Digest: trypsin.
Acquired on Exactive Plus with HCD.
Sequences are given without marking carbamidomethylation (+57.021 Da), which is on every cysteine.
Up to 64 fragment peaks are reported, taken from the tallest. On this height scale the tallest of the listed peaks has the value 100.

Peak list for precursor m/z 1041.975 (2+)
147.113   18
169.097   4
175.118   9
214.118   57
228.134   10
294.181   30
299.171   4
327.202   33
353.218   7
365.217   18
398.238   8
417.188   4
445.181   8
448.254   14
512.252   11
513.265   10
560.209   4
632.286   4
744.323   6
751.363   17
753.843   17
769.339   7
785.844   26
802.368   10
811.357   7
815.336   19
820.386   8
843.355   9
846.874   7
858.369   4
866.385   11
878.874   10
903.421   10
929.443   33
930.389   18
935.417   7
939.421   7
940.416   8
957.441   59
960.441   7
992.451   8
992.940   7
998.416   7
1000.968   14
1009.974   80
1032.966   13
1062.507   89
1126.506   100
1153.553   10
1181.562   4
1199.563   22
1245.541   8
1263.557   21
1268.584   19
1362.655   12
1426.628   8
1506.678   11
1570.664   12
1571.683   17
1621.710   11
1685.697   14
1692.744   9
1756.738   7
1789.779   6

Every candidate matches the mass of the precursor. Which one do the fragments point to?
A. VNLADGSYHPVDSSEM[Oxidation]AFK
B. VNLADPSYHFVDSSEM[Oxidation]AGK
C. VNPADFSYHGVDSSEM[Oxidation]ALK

Result: A, VNLADGSYHPVDSSEM[Oxidation]AFK. b and y ions matched: 26 for A, 15 for B and 4 for C.

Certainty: very high
Assignments:
ion	m/z
y1	147.113
b2	214.118
NL internal	228.134
y2	294.181
NLA internal	299.171
b3	327.202
y3	365.217
b4	398.238
GSYH internal	445.181
y4-CH4SO	448.254
y4	512.252
b5	513.265
y11++	632.286
y7-CH4SO	751.363
y14-CH4SO++	753.843
y14++	785.844
b8-H2O	802.368
y15-CH4SO++	811.357
b8	820.386
y15++	843.355
y16-CH4SO++	846.874
y8-CH4SO	866.385
y16++	878.874
y17-CH4SO++	903.421
a9	929.443
y8	930.389
y17++	935.417
b9-H2O	939.421
b9-NH3	940.416
b9	957.441
parent-CH4SO++	1009.974
parent-H2O++	1032.966
y10-CH4SO	1062.507
y10	1126.506
b11	1153.553
y11-CH4SO	1199.563
y11-H2O	1245.541
y11	1263.557
b12	1268.584
y12	1426.628
y14-CH4SO	1506.678
y14	1570.664
b15	1571.683
y15-CH4SO	1621.710
y15	1685.697
y16-CH4SO	1692.744
y16	1756.738
b17	1789.779